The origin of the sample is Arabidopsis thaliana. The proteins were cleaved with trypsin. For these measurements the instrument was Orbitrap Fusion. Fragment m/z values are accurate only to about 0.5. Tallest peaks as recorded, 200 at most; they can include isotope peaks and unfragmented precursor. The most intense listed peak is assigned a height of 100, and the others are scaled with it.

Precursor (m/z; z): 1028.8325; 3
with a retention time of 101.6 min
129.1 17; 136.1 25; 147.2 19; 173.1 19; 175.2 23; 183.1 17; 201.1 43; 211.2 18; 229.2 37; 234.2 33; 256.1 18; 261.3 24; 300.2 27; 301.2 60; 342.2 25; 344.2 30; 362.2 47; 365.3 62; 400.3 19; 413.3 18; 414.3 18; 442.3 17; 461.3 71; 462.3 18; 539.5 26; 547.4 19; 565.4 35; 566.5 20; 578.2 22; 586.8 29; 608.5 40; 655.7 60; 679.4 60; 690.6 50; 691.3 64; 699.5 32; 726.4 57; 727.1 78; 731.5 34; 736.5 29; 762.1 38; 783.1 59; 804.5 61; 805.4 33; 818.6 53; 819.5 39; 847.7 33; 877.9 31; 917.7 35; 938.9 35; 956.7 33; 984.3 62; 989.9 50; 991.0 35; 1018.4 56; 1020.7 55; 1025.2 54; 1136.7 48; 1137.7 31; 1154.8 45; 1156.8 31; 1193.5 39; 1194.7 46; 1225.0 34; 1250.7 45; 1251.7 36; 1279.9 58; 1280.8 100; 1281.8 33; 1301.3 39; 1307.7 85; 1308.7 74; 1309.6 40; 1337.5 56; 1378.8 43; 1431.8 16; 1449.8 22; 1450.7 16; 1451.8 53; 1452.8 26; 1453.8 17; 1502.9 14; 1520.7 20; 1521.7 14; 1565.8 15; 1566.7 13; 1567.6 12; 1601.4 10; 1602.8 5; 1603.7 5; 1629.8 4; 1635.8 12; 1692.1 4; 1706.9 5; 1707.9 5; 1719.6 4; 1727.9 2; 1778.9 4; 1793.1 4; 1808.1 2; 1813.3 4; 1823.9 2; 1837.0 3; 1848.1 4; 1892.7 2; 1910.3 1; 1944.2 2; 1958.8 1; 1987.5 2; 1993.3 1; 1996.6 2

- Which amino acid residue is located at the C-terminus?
  Lysine (K).

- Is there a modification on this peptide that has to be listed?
  No modifications to list.

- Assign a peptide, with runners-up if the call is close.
  KDYDVEYDPLAAAIAAAGGGGDGDIAFVQSK
Posterior probability: 0.99

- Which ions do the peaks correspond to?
  m/z 1307.7: y14
m/z 1308.7: y14 M+1
m/z 461.3: y4
m/z 679.4: y6
m/z 783.1: b14^2+
m/z 726.4: b13^2+
m/z 818.6: b15^2+
m/z 1451.8: b13
m/z 1136.7: y11
m/z 362.2: y3
m/z 1250.7: y13
m/z 1378.8: y15
m/z 608.5: y5
m/z 1193.5: y12
m/z 1251.7: y13 M+1
m/z 234.2: y2
m/z 1137.7: y11 M+1
m/z 344.2: y3-H2O
m/z 1452.8: b13 M+1
m/z 136.1: imm Y
m/z 1449.8: y16
m/z 1520.7: y17
m/z 147.2: y1
m/z 462.3: y4 M+1
m/z 129.1: y1-H2O
m/z 1431.8: y16-H2O
m/z 1450.7: y16 M+1
m/z 1521.7: y17 M+1
m/z 1635.8: b15
m/z 1706.9: b16
m/z 1707.9: b16 M+1